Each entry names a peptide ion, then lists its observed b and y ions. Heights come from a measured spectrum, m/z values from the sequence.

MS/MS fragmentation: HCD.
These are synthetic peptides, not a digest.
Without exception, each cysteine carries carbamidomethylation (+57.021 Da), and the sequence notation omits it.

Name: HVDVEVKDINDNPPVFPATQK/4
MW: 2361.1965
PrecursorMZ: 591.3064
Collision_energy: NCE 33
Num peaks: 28
147.1128 12 y1
226.1186 4 b4^2
237.1346 28 b2
272.6581 23 y5^2
275.1714 5 y2
290.6399 3 b5^2
346.1923 10 y6^2
352.1616 11 b3
376.2191 12 y3
444.2529 14 y8^2
447.2562 10 y4
451.2299 17 b4
460.2248 3 b12^3
461.7351 8 b8^2
492.7793 76 y9^2
518.2771 12 b9^2
544.3090 100 y5
575.2986 15 b10^2
580.2725 33 b5
632.8120 64 b11^2
679.3409 37 b6
689.8335 53 b12^2
691.3774 52 y6
790.4457 20 y7
836.4205 6 b15^2
887.4985 70 y8
922.4629 4 b8
984.5513 11 y9

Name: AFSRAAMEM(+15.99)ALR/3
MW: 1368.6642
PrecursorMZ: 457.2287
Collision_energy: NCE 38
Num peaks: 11
175.1190 100 y1
288.2030 25 y2
359.2401 59 y3
462.2459 18 b4
506.2755 20 y4
533.2831 32 b5
604.3202 40 b6
635.3181 11 y5
735.3607 20 b7
766.3586 7 y6
864.4033 8 b8

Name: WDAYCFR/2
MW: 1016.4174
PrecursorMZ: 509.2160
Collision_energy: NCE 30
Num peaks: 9
175.1190 16 y1
302.1135 10 b2
322.1874 23 y2
323.1443 11 y4^2
373.1506 2 b3
482.2180 59 y3
645.2814 68 y4
716.3185 40 y5
831.3454 100 y6

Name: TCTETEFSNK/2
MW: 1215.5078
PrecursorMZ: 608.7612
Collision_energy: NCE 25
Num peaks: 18
147.1128 2 y1
261.1557 3 y2
262.0856 58 b2
348.1878 8 y3
363.1333 7 b3
363.1768 1 y6^2
478.2220 1 y8^2
492.1759 4 b4
495.2562 10 y4
558.2373 18 y9^2
593.2236 1 b5
624.2988 8 y5
722.2662 2 b6
725.3464 20 y6
854.3890 22 y7
869.3345 2 b7
955.4367 100 y8
1115.4674 3 y9

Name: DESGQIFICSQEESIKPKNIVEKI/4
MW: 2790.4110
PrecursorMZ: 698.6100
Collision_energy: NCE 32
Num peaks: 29
132.1019 9 y1
245.0768 100 b2
260.1969 38 y2
332.1089 20 b3
389.1303 6 b4
389.2395 20 y3
470.7949 4 y8^2
517.1889 26 b5
534.8424 5 y9^2
630.2729 25 b6
634.6716 17 y16^3
634.9005 10 y11^2
672.3662 5 y17^3
699.4218 54 y12^2
715.4349 6 y6
721.3890 3 y18^3
763.9431 20 y13^2
777.3414 15 b7
827.9724 8 y14^2
871.4883 34 y15^2
890.4254 3 b8
940.5826 33 y8
951.5037 65 y16^2
1008.0457 33 y17^2
1068.6776 11 y9
1081.5800 37 y18^2
1138.1219 8 y19^2
1181.7616 2 y10
1268.7937 6 y11

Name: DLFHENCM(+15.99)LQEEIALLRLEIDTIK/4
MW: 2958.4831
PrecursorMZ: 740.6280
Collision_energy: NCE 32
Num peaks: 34
147.1128 23 y1
229.1183 13 b2
260.1969 11 y2
361.2445 23 y3
376.1867 2 b3
378.6692 3 b6^2
458.6845 26 b7^2
476.2715 7 y4
494.2953 3 y8^2
513.2456 7 b4
532.2022 20 b8^2
550.8373 9 y9^2
588.7443 7 b9^2
607.3793 11 y10^2
642.2882 9 b5
642.8979 30 y11^2
652.7736 4 b10^2
699.4399 32 y12^2
717.2949 4 b11^2
735.3937 2 y18^3
756.3311 16 b6
763.9612 46 y13^2
828.4825 100 y14^2
831.4822 3 y7
892.5118 53 y15^2
911.1313 3 y22^3
916.3618 21 b7
949.0539 22 y16^2
987.5833 2 y8
1063.3972 30 b8
1100.6674 2 y9
1176.4812 10 b9
1284.7886 3 y11
1304.5398 2 b10

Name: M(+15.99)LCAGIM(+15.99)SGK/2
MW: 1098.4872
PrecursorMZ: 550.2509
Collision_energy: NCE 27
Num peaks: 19
147.1128 3 y1
204.1343 5 y2
261.1267 45 b2
291.1663 16 y3
340.1758 1 y7^2
420.1911 16 y8^2
421.1574 34 b3
438.2017 19 y4
476.7332 4 y9^2
492.1945 5 b4
549.2159 4 b5
551.2858 9 y5
608.3073 41 y6
662.3000 4 b6
679.3444 52 y7
809.3354 2 b7
839.3750 100 y8
896.3674 1 b8
952.4590 10 y9

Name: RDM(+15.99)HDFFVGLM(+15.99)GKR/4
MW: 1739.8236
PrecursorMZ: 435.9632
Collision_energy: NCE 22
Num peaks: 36
175.1190 6 y1
180.6213 3 y3^2
254.1390 18 y4^2
272.1353 60 b2
278.6185 32 b4^2
303.2139 3 y2
310.6811 9 y5^2
336.1319 100 b5^2
339.1918 23 y6^2
357.5320 1 y9^3
360.2354 36 y3
374.4993 2 b9^3
388.7260 37 y7^2
395.8744 2 y10^3
409.6661 47 b6^2
419.1707 5 b3
441.5606 6 y11^3
461.2058 3 b11^3
462.2602 60 y8^2
483.2003 42 b7^2
490.5724 78 y12^3
507.2708 33 y4
528.9148 4 y13^3
532.7346 11 b8^2
535.7944 60 y9^2
556.2296 7 b4
561.2453 85 b9^2
593.3079 48 y10^2
617.7873 9 b10^2
620.3549 5 y5
661.8373 2 y11^2
671.2566 6 b5
677.3763 21 y6
776.4447 7 y7
818.3250 2 b6
1121.4833 2 b9

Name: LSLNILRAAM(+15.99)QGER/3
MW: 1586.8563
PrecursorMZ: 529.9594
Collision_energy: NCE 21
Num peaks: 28
175.1190 1 y1
201.1234 30 b2
304.1616 1 y2
314.2074 2 b3
318.6421 2 y5^2
354.1607 1 y6^2
361.1830 3 y3
389.6793 1 y7^2
405.7634 2 b7^2
428.2504 7 b4
441.2820 3 b8^2
467.7298 13 y8^2
476.8005 3 b9^2
489.2416 4 y4
524.2719 96 y9^2
541.3344 7 b5
550.3182 2 b10^2
580.8138 28 y10^2
614.3475 1 b11^2
636.2770 6 y5
637.8353 75 y11^2
654.4185 1 b6
694.3774 100 y12^2
737.8934 76 y13^2
778.3512 2 y7
810.5196 1 b7
881.5567 1 b8
952.5938 1 b9

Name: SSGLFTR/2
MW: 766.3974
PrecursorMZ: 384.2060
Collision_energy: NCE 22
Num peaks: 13
175.0713 28 b2
175.1190 3 y1
232.0928 9 b3
268.6632 3 y4^2
276.1666 7 y2
297.1739 1 y5^2
340.6899 6 y6^2
345.1768 4 b4
423.2350 50 y3
492.2453 1 b5
536.3191 14 y4
593.3406 100 y5
680.3726 12 y6

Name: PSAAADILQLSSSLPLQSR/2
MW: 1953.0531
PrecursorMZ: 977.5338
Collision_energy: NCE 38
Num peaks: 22
175.1190 27 y1
185.0921 30 b2
256.1292 60 b3
262.1510 14 y2
327.1663 49 b4
390.2096 8 y3
398.2034 26 b5
513.2303 100 b6
600.3464 58 y5
626.3144 24 b7
713.4304 12 y6
739.3985 10 b8
800.4625 15 y7
867.4570 5 b9
887.4945 22 y8
974.5266 64 y9
1087.6106 39 y10
1215.6692 44 y11
1328.7533 57 y12
1441.8373 17 y13
1556.8643 20 y14
1627.9014 7 y15

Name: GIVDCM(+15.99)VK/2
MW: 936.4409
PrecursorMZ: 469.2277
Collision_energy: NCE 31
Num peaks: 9
147.1128 11 y1
171.1128 46 b2
246.1812 3 y2
270.1812 4 b3
384.1750 4 y6^2
393.2166 4 y3
553.2473 42 y4
668.2742 99 y5
767.3427 100 y6

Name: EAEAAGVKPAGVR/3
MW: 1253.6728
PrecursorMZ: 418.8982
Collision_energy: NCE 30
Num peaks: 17
175.1190 6 y1
201.0870 13 b2
250.1530 7 y5^2
314.2005 18 y6^2
331.2088 4 y3
363.7347 1 y7^2
392.2454 26 y8^2
402.2459 7 y4
427.7640 34 y9^2
463.2825 31 y10^2
499.2987 100 y5
527.8038 13 y11^2
563.3224 5 y12^2
627.3937 21 y6
726.4621 3 y7
783.4835 7 y8
854.5207 3 y9